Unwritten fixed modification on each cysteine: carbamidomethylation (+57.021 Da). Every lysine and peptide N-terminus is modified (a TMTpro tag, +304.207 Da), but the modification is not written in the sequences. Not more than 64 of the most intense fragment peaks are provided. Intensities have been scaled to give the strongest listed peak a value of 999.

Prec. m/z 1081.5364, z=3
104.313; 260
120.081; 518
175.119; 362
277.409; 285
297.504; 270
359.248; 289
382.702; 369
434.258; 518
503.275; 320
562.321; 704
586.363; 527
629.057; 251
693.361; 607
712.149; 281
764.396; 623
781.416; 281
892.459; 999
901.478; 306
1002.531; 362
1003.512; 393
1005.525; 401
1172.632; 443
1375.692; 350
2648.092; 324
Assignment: EQMAQLFDGLSDTQSDGLTAEDVQALR (very likely)
Theoretical neutral mass: 3241.5733 Da; Precursor mass error: +4.3 ppm; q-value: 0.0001; Source protein: Sperm-associated antigen 1 (Spag1, Q80ZX8); Location: 870-896
Ions assigned:
175.119 → y1+
586.363 → y5+
901.478 → y8+
1002.531 → y9+
1172.632 → y11+
434.258 → b1+
562.321 → b2+
693.361 → b3+
764.396 → b4+
892.459 → b5+
1005.525 → b6+
120.081 → imm. F

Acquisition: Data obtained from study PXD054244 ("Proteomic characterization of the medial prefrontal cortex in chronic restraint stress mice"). The specimen is from Mus musculus. Sample conditions: material: medial prefrontal cortex. Protease for the digest: trypsin. Note that the instrument was Orbitrap Fusion Lumos.